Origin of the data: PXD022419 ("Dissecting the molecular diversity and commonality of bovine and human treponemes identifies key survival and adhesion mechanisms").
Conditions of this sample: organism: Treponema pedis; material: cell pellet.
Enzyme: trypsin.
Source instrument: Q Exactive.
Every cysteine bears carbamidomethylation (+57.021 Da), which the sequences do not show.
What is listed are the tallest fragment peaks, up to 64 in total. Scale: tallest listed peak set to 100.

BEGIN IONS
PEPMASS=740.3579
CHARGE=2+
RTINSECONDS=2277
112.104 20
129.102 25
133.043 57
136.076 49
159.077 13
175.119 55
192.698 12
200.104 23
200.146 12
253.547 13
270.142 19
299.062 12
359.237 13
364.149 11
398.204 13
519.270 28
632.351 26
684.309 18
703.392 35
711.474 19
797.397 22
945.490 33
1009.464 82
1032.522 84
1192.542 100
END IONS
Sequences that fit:
#1 SSICSNQALCALR | 0.99
Molecular formula: C58H102N20O21S2
Calculated monoisotopic mass: 1478.6970 Da
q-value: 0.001
From protein: Glycine dehydrogenase subunit 1 (gcvP1, S5ZVJ8)
Protein positions: 316-328
Peptide ends: one end was not made by the enzyme
Residues the ladder does not order: S1-I3, N6-Q7, A11-L12
Fragment assignments:
| m/z | ion |
|---|---|
| 133.043 | imm(C(cam)) |
| 175.119 | y1 |
| 200.104 | QA internal |
| 270.142 | b3-H2O |
| 359.237 | y3 |
| 519.270 | y4 |
| 632.351 | y5 |
| 703.392 | y6 |
| 945.490 | y8 |
| 1032.522 | y9 |
| 1192.542 | y10 |